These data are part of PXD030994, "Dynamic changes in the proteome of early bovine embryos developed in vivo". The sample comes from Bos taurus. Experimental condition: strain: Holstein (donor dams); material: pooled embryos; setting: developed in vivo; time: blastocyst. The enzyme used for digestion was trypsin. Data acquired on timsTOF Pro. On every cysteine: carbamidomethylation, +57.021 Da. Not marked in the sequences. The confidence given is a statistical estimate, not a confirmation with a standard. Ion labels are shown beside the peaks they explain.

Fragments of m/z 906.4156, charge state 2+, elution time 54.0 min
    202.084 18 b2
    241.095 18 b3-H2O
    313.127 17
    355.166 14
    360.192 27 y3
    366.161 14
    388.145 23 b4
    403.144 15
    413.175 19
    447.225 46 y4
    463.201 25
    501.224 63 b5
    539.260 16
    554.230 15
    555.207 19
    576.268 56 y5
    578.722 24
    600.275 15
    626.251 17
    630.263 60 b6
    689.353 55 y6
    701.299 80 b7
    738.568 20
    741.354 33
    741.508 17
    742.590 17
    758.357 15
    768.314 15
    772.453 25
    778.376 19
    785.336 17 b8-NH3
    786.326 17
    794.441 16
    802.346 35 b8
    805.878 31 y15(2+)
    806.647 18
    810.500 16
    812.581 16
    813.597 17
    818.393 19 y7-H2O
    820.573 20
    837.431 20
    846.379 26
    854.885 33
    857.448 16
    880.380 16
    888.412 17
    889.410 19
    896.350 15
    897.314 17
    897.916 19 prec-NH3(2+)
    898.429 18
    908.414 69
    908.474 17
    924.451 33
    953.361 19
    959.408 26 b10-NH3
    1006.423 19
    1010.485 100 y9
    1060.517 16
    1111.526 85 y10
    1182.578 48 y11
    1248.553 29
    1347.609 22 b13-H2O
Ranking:
1. NSGELEATSSFLESGQR (prob. 99%)
PTMs: none | Elemental formula: C74H118N22O31 | Cleavages seen: 10 of 16 | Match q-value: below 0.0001 | From protein: Telomeric repeat-binding factor 2-interacting protein 1 (TERF2IP, Q0VCT3) | Protein's organism: Bos taurus | Measured neutral mass: 1810.817 Da | Residues whose order the peaks leave open: N1-S2, G3-E4, S9-F11, G15-R17